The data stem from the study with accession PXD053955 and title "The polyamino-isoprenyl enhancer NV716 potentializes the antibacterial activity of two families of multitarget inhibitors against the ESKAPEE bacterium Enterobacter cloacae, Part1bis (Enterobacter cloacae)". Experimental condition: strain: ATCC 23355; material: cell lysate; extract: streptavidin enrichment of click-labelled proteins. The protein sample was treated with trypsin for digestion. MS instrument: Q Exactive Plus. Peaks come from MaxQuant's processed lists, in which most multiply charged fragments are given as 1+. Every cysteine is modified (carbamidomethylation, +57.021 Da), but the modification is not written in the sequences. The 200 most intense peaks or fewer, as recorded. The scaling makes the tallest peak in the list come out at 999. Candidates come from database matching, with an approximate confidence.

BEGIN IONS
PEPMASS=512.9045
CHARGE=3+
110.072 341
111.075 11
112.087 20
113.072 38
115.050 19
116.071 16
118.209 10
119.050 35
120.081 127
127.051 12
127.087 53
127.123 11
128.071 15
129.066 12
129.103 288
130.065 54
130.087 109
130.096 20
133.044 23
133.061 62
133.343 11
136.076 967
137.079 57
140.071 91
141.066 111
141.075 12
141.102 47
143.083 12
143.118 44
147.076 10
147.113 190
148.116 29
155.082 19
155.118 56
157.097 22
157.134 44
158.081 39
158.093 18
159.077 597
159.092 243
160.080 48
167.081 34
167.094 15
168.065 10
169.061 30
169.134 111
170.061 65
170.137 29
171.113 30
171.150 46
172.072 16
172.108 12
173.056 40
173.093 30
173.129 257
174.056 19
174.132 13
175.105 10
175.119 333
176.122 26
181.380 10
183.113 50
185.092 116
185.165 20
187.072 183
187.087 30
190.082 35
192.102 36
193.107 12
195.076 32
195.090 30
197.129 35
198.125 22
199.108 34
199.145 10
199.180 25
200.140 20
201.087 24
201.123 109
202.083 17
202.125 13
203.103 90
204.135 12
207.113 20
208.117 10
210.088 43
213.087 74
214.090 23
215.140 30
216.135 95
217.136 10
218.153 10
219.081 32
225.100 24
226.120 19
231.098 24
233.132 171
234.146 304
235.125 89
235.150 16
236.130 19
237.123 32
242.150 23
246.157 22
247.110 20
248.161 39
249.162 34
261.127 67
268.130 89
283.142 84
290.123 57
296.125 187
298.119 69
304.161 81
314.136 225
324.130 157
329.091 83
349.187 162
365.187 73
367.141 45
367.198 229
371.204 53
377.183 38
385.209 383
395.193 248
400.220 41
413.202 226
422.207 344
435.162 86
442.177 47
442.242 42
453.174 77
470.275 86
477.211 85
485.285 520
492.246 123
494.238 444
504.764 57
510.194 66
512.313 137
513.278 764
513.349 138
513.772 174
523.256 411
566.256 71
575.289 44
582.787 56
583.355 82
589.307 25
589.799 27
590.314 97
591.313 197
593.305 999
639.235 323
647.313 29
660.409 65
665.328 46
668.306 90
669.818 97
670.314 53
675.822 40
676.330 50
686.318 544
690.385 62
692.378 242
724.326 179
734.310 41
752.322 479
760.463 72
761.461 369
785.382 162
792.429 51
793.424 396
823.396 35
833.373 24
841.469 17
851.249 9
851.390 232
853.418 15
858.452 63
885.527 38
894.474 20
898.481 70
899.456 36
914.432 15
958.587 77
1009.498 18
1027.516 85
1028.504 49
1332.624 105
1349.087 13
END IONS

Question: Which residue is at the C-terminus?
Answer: Lysine (K).

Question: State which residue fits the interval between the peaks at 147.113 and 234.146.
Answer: Observed difference: 87.033. Matching residue: serine (S). Residue mass: 87.032.

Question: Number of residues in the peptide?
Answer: It has 14 residues.

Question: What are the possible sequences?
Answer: DAEGHELVYTGMSK (prob. 0.99)

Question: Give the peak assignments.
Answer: 147.113 y1, 234.146 y2, 365.187 y3, 422.207 y4, 523.256 y5, 686.318 y6, 785.382 y7, 898.481 y8, 1027.516 y9, 582.787 y10++, 675.822 y12++, 187.072 b2, 510.194 b5, 639.235 b6, 752.322 b7, 851.390 b8, 129.103 y1-H2O, 130.087 y1-NH3, 216.135 y2-H2O, 668.306 y6-H2O, 1009.498 y9-H2O, 1332.624 y12-H2O, 169.061 b2-H2O, 734.310 b7-H2O, 833.373 b8-H2O, 159.077 a2, 724.326 a7, 823.396 a8, 324.130 int(EGH), 453.174 int(EGHE), 110.072 imm H, 136.076 imm Y, 111.075 imm H isotope, 137.079 imm Y isotope, 148.116 y1 isotope, 160.080 a2 isotope, 217.136 y2-H2O isotope, 235.150 y2 isotope, 676.330 y12++ isotope